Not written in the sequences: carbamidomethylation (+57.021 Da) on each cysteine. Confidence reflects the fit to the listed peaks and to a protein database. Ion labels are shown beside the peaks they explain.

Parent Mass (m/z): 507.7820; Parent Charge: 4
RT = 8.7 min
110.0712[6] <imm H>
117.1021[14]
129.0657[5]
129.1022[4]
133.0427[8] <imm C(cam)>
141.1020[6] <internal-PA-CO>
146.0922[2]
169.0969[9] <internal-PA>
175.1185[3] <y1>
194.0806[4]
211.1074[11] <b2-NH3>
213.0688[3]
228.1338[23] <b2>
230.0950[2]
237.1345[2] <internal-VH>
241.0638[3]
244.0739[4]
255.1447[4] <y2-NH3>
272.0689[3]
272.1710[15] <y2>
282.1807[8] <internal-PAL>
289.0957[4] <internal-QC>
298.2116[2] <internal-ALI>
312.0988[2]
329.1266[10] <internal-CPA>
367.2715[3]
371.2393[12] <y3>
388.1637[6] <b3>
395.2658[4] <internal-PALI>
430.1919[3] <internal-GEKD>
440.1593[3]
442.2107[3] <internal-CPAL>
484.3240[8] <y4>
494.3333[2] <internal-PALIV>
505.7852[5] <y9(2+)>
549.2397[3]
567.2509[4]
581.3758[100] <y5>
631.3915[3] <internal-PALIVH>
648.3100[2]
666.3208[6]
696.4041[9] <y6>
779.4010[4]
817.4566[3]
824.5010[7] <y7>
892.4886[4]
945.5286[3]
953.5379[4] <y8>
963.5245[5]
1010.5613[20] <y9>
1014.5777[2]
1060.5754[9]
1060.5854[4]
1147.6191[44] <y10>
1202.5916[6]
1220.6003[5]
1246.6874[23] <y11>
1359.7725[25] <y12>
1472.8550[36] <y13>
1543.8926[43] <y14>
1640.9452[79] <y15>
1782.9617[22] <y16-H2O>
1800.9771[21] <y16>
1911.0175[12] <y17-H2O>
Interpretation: VQCPALIVHGEKDPLVPR [secure]
Modifications: only the fixed ones | Theoretical neutral mass: 2027.0986 Da | Error: +0.1 ppm | Backbone bonds with an ion: 16 of 17 | Order not shown by the fragments: V1-Q2

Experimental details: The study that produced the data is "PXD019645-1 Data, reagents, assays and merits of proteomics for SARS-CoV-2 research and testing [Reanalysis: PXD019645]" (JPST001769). The data also served to build spectral libraries for DIA and PRM assays of SARS-CoV-2 proteins. Proteins were subjected to digestion with trypsin. Data acquired on Orbitrap Fusion Lumos.